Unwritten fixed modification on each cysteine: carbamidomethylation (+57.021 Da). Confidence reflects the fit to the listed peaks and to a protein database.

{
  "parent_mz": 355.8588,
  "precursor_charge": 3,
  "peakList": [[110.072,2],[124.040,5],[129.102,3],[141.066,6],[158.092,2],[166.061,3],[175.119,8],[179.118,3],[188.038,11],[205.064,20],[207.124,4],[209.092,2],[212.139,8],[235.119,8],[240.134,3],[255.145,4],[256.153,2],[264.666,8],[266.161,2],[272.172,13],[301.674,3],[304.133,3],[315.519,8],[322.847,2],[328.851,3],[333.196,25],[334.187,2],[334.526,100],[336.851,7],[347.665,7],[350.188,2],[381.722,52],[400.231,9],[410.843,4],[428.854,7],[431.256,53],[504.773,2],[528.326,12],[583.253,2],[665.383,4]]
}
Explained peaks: {"Imm-H": 110.072, "b2-CH4SO": 141.066, "y1-NH3": 158.092, "y1": 175.119, "b2": 205.064, "internal PH-CO": 207.124, "internal PH": 235.119, "b3-CH4SO": 240.134, "y2-NH3": 255.145, "y4-NH3++": 256.153, "y4++": 264.666, "internal HK": 266.161, "y2": 272.172, "b3": 304.133, "y5++": 333.196, "internal VPH": 334.187, "precursor-CH4SO+++": 334.526, "y8+++": 336.851, "y6++": 381.722, "y3": 400.231, "y7++": 431.256, "y8++": 504.773, "y4": 528.326, "y5": 665.383}
Peptide call: GM[+15.9949]VPHKQPR
How sure: 0.99
Modifications: oxidation on M2
Error: -0.3 ppm
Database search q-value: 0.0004
Source protein: Large ribosomal subunit protein uL13 (MGAL_10B071448, A0A8B6G7J5)
Location: 87-95
Neutral mass: 1064.555 Da
Stretches of unproven order: none

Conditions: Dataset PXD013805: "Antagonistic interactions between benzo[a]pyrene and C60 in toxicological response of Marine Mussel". Organism of origin: Mytilus galloprovincialis. Experimental condition: material: digestive gland. Proteolysis was carried out with trypsin. Instrument used: LTQ Orbitrap Velos.